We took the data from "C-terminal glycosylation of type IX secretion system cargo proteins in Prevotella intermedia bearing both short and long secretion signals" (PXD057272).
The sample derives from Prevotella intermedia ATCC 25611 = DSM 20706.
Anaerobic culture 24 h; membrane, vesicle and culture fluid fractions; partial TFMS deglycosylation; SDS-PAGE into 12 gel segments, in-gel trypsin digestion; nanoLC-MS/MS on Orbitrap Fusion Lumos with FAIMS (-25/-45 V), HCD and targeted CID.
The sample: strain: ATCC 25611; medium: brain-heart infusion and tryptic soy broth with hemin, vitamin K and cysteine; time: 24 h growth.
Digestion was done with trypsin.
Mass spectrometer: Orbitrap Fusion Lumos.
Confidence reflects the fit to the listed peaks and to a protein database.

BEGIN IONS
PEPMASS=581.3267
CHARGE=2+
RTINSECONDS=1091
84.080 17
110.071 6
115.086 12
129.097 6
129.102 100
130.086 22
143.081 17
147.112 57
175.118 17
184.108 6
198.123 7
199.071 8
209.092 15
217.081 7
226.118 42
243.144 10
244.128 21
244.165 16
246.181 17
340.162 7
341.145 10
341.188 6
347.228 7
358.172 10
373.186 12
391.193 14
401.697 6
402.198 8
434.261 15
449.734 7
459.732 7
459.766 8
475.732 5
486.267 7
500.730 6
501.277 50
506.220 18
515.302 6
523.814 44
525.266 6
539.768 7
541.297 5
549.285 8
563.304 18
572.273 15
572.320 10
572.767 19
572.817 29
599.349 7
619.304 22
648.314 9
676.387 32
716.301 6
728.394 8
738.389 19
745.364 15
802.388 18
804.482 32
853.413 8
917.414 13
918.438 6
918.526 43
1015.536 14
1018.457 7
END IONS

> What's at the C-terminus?
K (lysine).

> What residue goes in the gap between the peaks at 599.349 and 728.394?
Gap 129.045: glutamate (E), residue mass 129.043.

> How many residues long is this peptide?
Peptide length = 10 residues.

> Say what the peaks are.
m/z 147.112: y1 +K
m/z 246.181: y2 +V
m/z 347.228: y3 +T
m/z 434.261: y4 +S
m/z 563.304: y5 +E
m/z 676.387: y6 +L
m/z 804.482: y7 +K
m/z 918.526: y8 +N
m/z 459.766: y8^2
m/z 523.814: y9^2 +K
m/z 244.128: b2 +DK
m/z 358.172: b3 +N
m/z 486.267: b4 +K
m/z 599.349: b5 +L
m/z 728.394: b6 +E
m/z 1015.536: b9 +STV
m/z 129.102: y1-H2O
m/z 130.086: y1-NH3
m/z 515.302: y9-NH3^2
m/z 226.118: b2-H2O
m/z 340.162: b3-H2O
m/z 341.145: b3-NH3
m/z 449.734: b8-H2O^2
m/z 572.320: precursor-H2O^2
m/z 572.817: precursor-NH3^2
m/z 199.071: internal ES-H2O
m/z 217.081: internal ES
m/z 243.144: internal KN
m/z 84.080: Imm-K-NH3

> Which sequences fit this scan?
DKNKLESTVK
Certainty: 0.99
Next best: none in contention

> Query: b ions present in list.
b2, b3, b4, b5, b6 and b9.

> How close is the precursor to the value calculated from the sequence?
The deviation from the calculated m/z of 581.3273 is -1.1 ppm.

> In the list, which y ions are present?
y1, y2, y3, y4, y5, y6, y7, y8 and y9.